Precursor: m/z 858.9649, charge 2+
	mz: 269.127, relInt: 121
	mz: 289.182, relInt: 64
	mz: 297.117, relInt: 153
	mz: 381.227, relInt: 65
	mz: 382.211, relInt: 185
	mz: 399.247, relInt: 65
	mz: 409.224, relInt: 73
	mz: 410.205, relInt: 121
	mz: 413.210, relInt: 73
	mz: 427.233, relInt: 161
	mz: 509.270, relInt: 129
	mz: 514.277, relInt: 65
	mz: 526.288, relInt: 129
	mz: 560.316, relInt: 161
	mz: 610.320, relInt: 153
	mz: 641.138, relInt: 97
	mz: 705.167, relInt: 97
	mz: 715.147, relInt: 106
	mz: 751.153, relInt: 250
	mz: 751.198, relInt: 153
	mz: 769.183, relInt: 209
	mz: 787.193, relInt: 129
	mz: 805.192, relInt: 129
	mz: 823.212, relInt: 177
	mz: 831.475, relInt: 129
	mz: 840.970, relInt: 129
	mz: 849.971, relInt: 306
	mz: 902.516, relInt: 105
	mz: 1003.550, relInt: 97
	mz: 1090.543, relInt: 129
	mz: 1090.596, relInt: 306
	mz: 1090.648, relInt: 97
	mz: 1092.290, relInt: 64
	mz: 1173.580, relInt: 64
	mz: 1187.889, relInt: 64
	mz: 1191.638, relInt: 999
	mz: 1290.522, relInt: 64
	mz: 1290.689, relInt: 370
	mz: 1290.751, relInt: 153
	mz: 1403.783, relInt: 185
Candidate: QGGALVTSTAATVTGINR - strong, 90%
Explained intensity: 57%; Bonds covered: 8 of 17; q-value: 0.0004; Taxon: Escherichia coli; Stretches of unproven order: Q1-A4, A11-V13, T14-R18
Assigned peaks:
560.316	y5
831.475	y8
902.516	y9
1003.550	y10
1090.596	y11
1191.638	y12
1290.689	y13
1403.783	y14
427.233	b5
526.288	b6
297.117	b4-17
409.224	b5-18
410.205	b5-17
509.270	b6-17
610.320	b7-17
849.971	parent-18^2+

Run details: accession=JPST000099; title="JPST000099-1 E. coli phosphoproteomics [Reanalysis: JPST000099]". The biological material was derived from Escherichia coli. The sample: extract: phosphopeptide enrichment. The proteins were cleaved with trypsin. Note that the instrument was TripleTOF 5600.